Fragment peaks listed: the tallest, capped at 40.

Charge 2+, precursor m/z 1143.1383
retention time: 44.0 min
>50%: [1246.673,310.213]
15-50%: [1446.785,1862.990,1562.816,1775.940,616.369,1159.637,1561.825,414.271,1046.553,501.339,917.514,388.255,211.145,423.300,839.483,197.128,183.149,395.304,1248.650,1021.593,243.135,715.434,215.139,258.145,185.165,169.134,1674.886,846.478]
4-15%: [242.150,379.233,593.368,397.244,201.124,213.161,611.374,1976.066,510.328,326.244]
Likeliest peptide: LPVLSTLDSISLEAMVDILQK 0.99
Chemical formula: C102H177N23O33S | Theoretical neutral mass: 2284.2600 Da | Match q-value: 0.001 | Source protein: ATP-dependent Clp protease ATP-binding subunit ClpX (clpX, O25926) | Precursor neutral mass: 2284.262 Da | Residues the ladder does not order: L1-P2, S9-I10, L19-K21
Peak identities: 1246.673 y11; 310.213 b3; 1446.785 y13; 1862.990 y17; 1562.816 y14 iso1; 1775.940 y16; 616.369 y5; 1159.637 y10; 1561.825 y14; 1046.553 y9; 501.339 y4; 917.514 y8; 388.255 y3; 211.145 b2; 423.300 b4; 839.483 b8; 197.128 internal PV; 183.149 a2; 395.304 a4; 1021.593 b10-18; 243.135 internal LE; 715.434 y6; 215.139 internal TL; 258.145 y2-17; 185.165 internal VL-28; 169.134 internal PV-28; 1674.886 y15; 846.478 y7; 242.150 internal LQ; 593.368 b6-18; 397.244 internal PVLS; 201.124 internal LS; 213.161 internal VL; 611.374 b6; 1976.066 y18; 510.328 b5

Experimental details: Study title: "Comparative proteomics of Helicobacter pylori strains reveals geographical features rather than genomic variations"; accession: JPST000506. Conditions of this sample: organism: Helicobacter pylori. Proteins were subjected to digestion with trypsin.